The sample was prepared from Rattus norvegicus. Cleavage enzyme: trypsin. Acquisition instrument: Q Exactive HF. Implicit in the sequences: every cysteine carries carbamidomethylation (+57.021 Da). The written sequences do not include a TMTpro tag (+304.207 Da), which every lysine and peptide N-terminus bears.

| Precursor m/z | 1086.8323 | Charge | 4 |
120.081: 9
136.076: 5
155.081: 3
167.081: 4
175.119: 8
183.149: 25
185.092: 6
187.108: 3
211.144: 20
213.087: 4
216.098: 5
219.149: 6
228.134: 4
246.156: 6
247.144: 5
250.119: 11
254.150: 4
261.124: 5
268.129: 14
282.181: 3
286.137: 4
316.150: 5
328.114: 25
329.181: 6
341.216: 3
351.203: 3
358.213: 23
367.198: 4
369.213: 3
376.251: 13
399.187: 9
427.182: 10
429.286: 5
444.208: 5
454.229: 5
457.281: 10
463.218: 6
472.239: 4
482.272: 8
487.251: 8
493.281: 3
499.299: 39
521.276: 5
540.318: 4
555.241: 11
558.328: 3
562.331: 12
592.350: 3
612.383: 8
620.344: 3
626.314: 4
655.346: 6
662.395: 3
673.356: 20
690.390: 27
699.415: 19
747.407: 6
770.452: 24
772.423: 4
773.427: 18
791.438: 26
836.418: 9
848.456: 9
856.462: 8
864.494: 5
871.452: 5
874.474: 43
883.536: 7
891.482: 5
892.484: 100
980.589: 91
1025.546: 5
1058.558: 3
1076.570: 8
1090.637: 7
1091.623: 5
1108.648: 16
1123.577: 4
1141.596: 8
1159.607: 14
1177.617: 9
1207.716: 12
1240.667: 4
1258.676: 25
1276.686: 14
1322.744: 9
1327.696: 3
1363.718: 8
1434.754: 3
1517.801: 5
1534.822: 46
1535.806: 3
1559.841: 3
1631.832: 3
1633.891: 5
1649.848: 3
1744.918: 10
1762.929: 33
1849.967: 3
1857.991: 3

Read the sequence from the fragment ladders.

From precursor m/z 1086.8323 and charge 4+, the neutral mass comes to 4343.300 Da.

y series | from C-terminus | start H2O + H+ (19.018):
y1 175.119: +156.101 = R
y2 246.156: +71.037 = A
y(n) 499.299: +253.143 = possibly P + R (order not shown)
y(n) 612.383: +113.084 = L/I
y(n) 699.415: +87.032 = S
y(n) 770.452: +71.037 = A
y(n) 883.536: +113.084 = L/I
y(n) 980.589: +97.053 = P
y(n) 1108.648: +128.059 = Q
y(n) 1207.716: +99.068 = V
y(n) 1322.744: +115.028 = D
y(n) 1534.822: +212.078 = possibly D + P (order not shown)
y(n) 1633.891: +99.069 = V
y(n) 1849.967: +216.076 = possibly D + T, or E + S (order not shown)
Final y -> MH+: 2494.34 = a gap that this step does not resolve

b series | from N-terminus | start H+ (1.007):
b1 376.251: +375.244 = A with the terminal +304.21
b2 562.331: +186.080 = W
b3 690.390: +128.059 = Q
b4 791.438: +101.048 = T
b5 892.484: +101.046 = T
b7 1076.570: +184.086 = possibly P + S (order not shown)
b8 1177.617: +101.047 = T
b9 1276.686: +99.069 = V
b10 1363.718: +87.032 = S
b11 1434.754: +71.036 = A
b12 1535.806: +101.052 = T
b13 1649.848: +114.042 = N
b14 1762.929: +113.081 = L/I

Between the cleavages of b 1762.929 and y 1849.967, by the precursor mass: 732.42 = a gap that this step does not resolve

So far the sequence reads AWQTT<gap 184.086>TVSATNL<gap 732.42><gap 216.076>V<gap 212.078>DVQPLASL<gap 253.143>AR, with masses in place of the unread parts. Any L could be I.

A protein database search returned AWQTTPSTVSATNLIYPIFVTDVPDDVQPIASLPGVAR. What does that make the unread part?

184.086 = PS (calculated 184.085)
732.42 = IYPIFV (calculated 732.421)
216.076 = TD (calculated 216.075)
212.078 = PD (calculated 212.080)
253.143 = PGV (calculated 253.143)
The peptide's calculated mass is 4343.301 Da.

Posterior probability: 0.99
Identified fragments: 120.081 (imm. F), 136.076 (imm. Y), 155.081 (int(PG)), 167.081 (int(PS-H2O)), 175.119 (y1), 183.149 (int(PI-CO)), 185.092 (int(PS)), 187.108 (int(VS)), 211.144 (int(PI)), 213.087 (int(PD)), 216.098 (int(TN)), 219.149 (int(FV-CO)), 228.134 (int(NL)), 246.156 (y2), 247.144 (int(FV)), 254.150 (int(PGV)), 261.124 (int(YP)), 268.129 (int(TPS-H2O)), 282.181 (int(PIA)), 286.137 (int(TPS)), 316.150 (int(VTD)), 328.114 (int(PDD)), 329.181 (int(TNL)), 341.216 (int(NLI)), 358.213 (int(PIF)), 369.213 (int(PIAS)), 376.251 (b1), 427.182 (int(DVPD)), 457.281 (int(PIFV)), 463.218 (int(FVTD)), 472.239 (int(PSTVS)), 482.272 (y5-NH3), 499.299 (y5), 521.276 (int(YPIF)), 555.241 (int(PDDVQ)), 558.328 (int(PIFVT)), 562.331 (b2), 612.383 (y6), 662.395 (a3), 673.356 (b3-NH3), 690.390 (b3), 699.415 (y7), 770.452 (y8), 773.427 (b4-H2O), 791.438 (b4), 864.494 (a5), 874.474 (b5-H2O), 883.536 (y9), 892.484 (b5), 980.589 (y10), 1058.558 (b7-H2O), 1076.570 (b7), 1090.637 (y11-H2O), 1091.623 (y11-NH3), 1108.648 (y11), 1159.607 (b8-H2O), 1177.617 (b8), 1207.716 (y12), 1258.676 (b9-H2O), 1276.686 (b9), 1322.744 (y13), 1363.718 (b10), 1434.754 (b11), 1517.801 (b12-H2O), 1534.822 (y15), 1535.806 (b12), 1631.832 (b13-H2O), 1633.891 (y16), 1649.848 (b13), 1744.918 (b14-H2O), 1762.929 (b14), 1849.967 (y18), 1857.991 (b15-H2O)